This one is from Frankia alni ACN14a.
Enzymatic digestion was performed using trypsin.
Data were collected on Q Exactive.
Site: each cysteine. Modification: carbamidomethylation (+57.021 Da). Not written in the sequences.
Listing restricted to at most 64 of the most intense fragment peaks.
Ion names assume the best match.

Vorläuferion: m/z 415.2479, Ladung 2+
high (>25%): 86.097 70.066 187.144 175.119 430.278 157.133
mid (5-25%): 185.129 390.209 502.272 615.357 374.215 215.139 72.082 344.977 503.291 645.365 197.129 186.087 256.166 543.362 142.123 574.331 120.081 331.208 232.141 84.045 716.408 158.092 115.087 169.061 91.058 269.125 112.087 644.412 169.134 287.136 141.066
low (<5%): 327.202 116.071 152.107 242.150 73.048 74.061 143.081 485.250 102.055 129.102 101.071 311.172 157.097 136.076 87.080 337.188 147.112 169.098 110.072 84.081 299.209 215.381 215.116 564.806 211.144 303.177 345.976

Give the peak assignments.
y1+ +R = 175.119, y4+ +GAS = 390.209, y5+ +I = 503.291, y6+ +A = 574.331, y7+ +A = 645.365, y8+ +A = 716.408, b2+ +LA = 185.129, b3+ +A = 256.166, b4+ +A = 327.202, y1-NH3+ = 158.092, a2+ = 157.133, a4+ = 299.209, int. AIG = 242.150, Imm-L/I = 86.097, Imm-R-NH3 = 112.087

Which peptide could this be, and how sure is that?
LAAAIGASR, probability 95%

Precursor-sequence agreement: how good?
Error -0.6 ppm vs. calculated m/z 415.2482.